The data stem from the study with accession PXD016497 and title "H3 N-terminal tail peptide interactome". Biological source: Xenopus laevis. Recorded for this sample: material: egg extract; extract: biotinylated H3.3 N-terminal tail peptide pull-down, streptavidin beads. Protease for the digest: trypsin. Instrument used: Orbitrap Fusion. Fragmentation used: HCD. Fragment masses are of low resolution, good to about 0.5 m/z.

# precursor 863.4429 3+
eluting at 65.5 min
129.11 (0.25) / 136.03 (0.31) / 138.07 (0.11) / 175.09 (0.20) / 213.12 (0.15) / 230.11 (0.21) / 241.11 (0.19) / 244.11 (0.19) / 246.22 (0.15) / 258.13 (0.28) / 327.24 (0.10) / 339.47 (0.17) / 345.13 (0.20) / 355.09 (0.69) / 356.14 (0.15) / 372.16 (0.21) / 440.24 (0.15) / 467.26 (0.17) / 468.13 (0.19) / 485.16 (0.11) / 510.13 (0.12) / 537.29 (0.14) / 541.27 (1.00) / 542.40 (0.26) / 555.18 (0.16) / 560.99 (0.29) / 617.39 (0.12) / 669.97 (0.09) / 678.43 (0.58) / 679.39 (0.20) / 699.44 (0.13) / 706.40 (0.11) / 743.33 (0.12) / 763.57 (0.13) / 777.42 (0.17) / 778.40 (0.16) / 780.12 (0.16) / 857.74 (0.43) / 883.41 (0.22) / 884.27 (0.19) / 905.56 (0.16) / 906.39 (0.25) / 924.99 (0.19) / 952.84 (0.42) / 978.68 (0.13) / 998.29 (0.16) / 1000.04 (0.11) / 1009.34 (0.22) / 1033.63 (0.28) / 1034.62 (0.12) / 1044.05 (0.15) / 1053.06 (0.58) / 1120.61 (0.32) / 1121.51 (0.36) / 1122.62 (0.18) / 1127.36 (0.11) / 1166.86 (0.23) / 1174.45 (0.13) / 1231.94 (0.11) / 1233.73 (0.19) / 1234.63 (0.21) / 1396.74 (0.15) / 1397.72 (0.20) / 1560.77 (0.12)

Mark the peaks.
136.03: immonium Y
175.09: y1
230.11: a2
241.11: b2-NH3
246.22: y2
258.13: b2
327.24: y3-H2O
345.13: y3
355.09: b3-NH3
356.14: b3-NH3 isotope
372.16: b3
467.26: b4-H2O
468.13: b4-NH3
485.16: b4
541.27: y5
542.40: y5 isotope
555.18: b5-NH3
560.99: y10 2+
617.39: y11 2+
678.43: y6
679.39: y6 isotope
777.42: y7
857.74: parent-H2O 3+
883.41: b8-H2O
905.56: y8
906.39: b15 2+
952.84: y16 2+
1000.04: y17-H2O 2+
1009.34: y17 2+
1033.63: y9
1034.62: y9 isotope
1120.61: y10
1174.45: b10-H2O
1233.73: y11
1396.74: y12

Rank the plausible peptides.
1. QENLSIDTQYYLSQQVHPVVAR [99%]

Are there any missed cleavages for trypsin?
None were missed.

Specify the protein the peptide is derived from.
DNA polymerase alpha catalytic subunit (pola1, Q9DE46), residues 1197 to 1218 (shared; other genes: 5).